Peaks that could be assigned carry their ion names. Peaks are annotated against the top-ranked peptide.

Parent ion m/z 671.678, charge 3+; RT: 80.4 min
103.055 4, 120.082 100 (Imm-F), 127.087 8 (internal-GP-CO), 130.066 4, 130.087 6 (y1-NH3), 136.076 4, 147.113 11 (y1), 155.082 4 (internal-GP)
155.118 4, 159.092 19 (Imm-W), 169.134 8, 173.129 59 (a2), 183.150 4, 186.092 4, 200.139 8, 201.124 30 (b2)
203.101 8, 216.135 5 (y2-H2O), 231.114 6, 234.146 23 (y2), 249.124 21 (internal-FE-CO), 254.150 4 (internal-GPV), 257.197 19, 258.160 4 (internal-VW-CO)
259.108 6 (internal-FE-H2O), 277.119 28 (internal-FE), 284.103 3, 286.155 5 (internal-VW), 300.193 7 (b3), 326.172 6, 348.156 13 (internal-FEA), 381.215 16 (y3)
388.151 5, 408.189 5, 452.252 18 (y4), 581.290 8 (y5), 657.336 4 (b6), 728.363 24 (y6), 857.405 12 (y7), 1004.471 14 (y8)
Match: SIVWNGPVGVFEFEAFSK (confidence 0.99)
Modified residues: none
Molecular formula: C97H137N21O26
Matched intensity: 83%
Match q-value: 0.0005
Source protein: Phosphoglycerate kinase (pgk, A0A0B7GTT2)

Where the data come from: Digestion enzyme: trypsin. Note that the instrument was Q Exactive.